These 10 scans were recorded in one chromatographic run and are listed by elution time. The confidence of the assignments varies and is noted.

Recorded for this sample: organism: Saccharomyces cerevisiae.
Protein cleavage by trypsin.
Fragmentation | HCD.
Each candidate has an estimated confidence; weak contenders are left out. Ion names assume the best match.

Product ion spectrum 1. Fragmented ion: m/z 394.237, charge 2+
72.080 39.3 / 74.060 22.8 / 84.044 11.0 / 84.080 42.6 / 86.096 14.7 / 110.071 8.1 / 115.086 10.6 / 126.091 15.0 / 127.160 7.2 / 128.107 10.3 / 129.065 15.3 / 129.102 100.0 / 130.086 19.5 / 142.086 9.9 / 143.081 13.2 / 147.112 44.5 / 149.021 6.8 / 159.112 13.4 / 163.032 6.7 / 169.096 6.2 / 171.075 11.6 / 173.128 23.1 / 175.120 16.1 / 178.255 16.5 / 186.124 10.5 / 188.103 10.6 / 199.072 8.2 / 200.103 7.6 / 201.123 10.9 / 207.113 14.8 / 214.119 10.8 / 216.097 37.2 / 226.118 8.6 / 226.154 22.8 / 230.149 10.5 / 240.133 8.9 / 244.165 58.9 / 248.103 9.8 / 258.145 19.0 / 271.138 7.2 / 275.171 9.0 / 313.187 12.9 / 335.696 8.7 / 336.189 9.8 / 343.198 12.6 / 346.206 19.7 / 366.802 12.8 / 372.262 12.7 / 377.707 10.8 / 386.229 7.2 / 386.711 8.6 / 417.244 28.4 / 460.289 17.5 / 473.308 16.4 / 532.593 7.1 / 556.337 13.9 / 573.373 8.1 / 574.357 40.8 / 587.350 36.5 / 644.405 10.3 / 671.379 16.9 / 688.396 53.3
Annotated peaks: none made
Candidates, best first: no peptide assigned
Measured neutral mass: 786.459 Da

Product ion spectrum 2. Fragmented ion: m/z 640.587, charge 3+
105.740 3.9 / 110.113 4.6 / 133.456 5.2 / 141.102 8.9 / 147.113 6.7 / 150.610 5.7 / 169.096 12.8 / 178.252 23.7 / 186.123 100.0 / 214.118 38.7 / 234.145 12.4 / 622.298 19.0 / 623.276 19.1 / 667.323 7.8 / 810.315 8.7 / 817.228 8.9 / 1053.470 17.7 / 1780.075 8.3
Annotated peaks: none made
Candidates, best first: no reliable match
Measured neutral mass: 1918.739 Da

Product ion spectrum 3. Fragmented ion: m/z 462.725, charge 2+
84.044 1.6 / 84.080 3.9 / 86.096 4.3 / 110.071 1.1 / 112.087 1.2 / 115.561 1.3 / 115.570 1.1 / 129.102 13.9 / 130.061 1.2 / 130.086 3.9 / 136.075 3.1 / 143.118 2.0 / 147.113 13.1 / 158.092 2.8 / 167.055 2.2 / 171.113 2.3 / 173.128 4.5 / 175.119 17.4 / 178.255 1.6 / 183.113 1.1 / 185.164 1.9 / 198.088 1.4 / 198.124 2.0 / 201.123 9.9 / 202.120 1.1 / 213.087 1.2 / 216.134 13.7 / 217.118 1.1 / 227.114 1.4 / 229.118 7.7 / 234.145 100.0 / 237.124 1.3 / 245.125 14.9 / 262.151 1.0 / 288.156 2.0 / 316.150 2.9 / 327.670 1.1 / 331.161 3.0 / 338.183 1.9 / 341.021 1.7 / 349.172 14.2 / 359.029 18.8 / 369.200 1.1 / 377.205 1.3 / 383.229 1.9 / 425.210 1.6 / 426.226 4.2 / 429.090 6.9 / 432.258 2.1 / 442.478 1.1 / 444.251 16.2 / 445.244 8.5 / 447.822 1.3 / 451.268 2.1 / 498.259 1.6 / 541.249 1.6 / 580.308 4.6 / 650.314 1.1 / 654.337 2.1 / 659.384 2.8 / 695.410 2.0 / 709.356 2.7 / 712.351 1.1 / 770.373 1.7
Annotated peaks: 175.119 is y1 +R, 338.183 is y2 +Y, 451.268 is y3 +I, 580.308 is y4 +E, 709.356 is y5 +E, 158.092 is y1-17, 425.210 is y7-18^2, 198.088 is b3-18, 84.044 is imm E-18, 86.096 is imm L/I, 112.087 is imm R-17, 136.075 is imm Y
Candidates, best first:
1. GGTEEIYR, highly likely, 90%
Measured neutral mass: 923.435 Da

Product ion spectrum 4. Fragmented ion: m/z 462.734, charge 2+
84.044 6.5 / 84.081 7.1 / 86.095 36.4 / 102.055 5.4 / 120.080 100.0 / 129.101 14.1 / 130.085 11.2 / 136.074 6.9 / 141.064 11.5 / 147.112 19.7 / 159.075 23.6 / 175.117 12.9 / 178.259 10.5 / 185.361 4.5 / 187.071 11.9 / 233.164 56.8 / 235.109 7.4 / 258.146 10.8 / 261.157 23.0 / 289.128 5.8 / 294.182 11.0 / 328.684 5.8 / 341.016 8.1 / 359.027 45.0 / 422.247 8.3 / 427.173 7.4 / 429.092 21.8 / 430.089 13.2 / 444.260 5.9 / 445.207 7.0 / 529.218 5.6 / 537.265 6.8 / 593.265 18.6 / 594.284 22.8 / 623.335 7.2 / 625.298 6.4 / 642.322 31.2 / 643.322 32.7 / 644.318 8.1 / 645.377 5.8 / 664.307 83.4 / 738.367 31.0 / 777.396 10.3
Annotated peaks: 147.112 is y1 +K, 777.396 is y7, 261.157 is b2 +FL, 664.307 is b6, 129.101 is y1-18, 130.085 is y1-17, 445.207 is y4-17, 233.164 is a2, 159.075 is int. AS, 84.081 is imm K-17, 86.095 is imm L/I, 120.080 is imm F
Candidates, best first:
1. FLMASNNK, about even, 55%
Measured neutral mass: 923.453 Da

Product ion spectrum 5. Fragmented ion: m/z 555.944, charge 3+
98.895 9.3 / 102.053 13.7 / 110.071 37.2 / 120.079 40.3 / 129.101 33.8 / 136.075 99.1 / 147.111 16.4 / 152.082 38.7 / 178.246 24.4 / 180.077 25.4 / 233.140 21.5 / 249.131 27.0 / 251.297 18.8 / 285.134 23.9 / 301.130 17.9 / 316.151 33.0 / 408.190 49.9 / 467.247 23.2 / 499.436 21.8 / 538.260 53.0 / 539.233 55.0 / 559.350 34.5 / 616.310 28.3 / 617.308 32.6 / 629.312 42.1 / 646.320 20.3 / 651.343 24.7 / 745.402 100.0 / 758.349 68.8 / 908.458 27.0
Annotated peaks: 147.111 is y1 +K, 559.350 is y5, 745.402 is y7 +GE, 908.458 is y8 +Y, 629.312 is b5, 758.349 is b6 +E, 129.101 is y1-18, 102.053 is imm E, 136.075 is imm Y
Candidates, best first:
1. KIEEEEYGEDAILK, highly likely, 85%
Measured neutral mass: 1664.810 Da

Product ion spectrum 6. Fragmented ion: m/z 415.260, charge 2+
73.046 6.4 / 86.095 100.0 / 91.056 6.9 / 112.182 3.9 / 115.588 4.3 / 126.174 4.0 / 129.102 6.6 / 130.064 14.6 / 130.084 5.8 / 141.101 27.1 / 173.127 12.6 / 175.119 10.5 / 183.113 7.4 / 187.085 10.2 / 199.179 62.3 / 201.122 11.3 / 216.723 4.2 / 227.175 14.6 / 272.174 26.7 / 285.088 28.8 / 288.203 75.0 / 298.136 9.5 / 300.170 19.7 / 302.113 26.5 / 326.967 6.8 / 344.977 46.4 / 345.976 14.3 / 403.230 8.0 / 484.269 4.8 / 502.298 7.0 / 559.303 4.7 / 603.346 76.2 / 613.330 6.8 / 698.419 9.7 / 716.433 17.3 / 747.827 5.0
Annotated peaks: 175.119 is y1 +R, 288.203 is y2 +L, 403.230 is y3 +D, 502.298 is y4 +V, 603.346 is y5 +T, 716.433 is y6 +L, 227.175 is b2 +LL, 698.419 is y6-18, 199.179 is a2, 173.127 is int. TV-28, 183.113 is int. TV-18, 201.122 is int. TV, 86.095 is imm L/I
Candidates, best first:
1. LLTVDLR, highly likely, 95%
Measured neutral mass: 828.505 Da

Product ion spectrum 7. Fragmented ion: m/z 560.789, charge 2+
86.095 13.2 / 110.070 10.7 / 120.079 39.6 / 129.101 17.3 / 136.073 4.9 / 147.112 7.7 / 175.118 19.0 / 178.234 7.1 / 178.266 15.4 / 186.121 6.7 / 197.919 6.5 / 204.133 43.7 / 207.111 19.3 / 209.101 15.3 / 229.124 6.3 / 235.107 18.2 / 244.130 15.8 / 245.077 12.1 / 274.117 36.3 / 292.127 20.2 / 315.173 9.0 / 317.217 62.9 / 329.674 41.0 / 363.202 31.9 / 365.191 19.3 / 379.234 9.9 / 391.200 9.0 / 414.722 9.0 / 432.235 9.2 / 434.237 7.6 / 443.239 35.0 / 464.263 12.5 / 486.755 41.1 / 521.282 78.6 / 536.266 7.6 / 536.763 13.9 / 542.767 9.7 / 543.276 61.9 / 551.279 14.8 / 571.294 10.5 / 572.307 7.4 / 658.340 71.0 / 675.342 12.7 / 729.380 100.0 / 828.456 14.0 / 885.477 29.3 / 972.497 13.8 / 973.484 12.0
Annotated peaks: none made
Candidates, best first: unassigned
Measured neutral mass: 1119.563 Da

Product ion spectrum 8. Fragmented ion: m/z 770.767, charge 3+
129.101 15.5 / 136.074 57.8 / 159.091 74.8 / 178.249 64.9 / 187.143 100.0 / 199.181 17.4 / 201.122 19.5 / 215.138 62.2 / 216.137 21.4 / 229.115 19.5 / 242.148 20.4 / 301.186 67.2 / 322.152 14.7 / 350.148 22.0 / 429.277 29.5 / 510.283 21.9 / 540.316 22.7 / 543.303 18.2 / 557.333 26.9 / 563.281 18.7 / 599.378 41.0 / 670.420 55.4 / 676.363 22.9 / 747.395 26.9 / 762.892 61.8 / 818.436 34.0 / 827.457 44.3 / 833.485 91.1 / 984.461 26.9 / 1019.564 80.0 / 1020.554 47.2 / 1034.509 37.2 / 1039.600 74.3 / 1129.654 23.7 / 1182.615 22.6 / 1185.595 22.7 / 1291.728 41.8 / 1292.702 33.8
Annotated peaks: none made
Candidates, best first: no reliable match
Measured neutral mass: 2309.279 Da

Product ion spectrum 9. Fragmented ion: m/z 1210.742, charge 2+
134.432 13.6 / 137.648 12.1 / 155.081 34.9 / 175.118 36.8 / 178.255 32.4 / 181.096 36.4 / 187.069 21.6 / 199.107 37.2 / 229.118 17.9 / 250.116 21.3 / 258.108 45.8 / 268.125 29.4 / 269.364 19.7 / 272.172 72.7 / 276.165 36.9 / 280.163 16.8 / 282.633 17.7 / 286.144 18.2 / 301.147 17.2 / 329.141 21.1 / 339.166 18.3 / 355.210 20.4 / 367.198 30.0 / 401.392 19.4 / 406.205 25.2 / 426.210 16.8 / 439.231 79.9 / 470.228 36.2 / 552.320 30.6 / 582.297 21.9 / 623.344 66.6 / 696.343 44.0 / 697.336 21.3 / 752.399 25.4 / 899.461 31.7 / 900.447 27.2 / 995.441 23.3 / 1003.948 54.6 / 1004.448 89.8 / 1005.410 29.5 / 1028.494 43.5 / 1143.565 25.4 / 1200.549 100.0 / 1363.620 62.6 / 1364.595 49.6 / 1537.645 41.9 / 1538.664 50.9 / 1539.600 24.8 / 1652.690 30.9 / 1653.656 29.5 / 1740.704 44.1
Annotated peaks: none made
Candidates, best first: no reliable match
Measured neutral mass: 2419.469 Da

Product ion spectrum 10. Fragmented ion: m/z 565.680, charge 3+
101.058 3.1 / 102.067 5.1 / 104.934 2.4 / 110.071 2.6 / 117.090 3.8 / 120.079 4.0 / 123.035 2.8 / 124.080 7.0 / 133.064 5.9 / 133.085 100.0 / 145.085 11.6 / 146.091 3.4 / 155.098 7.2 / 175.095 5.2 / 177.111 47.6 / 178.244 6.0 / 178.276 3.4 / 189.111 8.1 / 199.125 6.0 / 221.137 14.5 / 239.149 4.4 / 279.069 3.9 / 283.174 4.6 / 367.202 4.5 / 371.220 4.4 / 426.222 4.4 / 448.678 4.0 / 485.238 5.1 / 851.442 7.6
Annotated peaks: none made
Candidates, best first: no confident match
Measured neutral mass: 1694.018 Da